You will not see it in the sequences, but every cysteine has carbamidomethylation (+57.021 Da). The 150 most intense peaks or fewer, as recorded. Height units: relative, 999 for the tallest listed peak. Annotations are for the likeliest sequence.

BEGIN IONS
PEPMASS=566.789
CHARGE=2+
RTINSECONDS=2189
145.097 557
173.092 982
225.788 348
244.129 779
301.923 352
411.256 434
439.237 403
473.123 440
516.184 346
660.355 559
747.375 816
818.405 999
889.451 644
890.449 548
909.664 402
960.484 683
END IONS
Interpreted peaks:
  747.375 y5+
  818.405 y6+ +A
  889.451 y7+ +A
  960.484 y8+ +A
  173.092 b2+ +TA
  244.129 b3+ +A
  145.097 a2+
  890.449 y7+ M+1
Best match: TAAAASEK[GG]NR
Confidence in the match: firm
Matched intensity: 65%
Cleavages seen: 4 of 9
Source protein: Leydig cell tumor 10 kDa protein homolog (C19orf53, Q9UNZ5)
Protein positions: 18-27
Order not fixed by the main ion series: T1-A2, S6-R10

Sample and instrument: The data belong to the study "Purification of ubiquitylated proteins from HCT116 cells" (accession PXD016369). Sample from Homo sapiens. Urea lysis with bortezomib; ubiquitylated proteins captured with biotinylated TR-TUBE and streptavidin beads, trypsin digestion, K-ε-GG antibody enrichment of di-Gly peptides, SDB/GC desalting; label-free LC-MS/MS on Q Exactive. Conditions of this sample: strain: HCT116; material: cells; health: colon carcinoma; treatment: untreated; dose: 0 M; time: 0 min; extract: di-Gly peptide enrichment of TUBE-captured ubiquitylated proteins. Enzymatic digestion was performed using trypsin. The mass spectrometer used for acquisition was Q Exactive.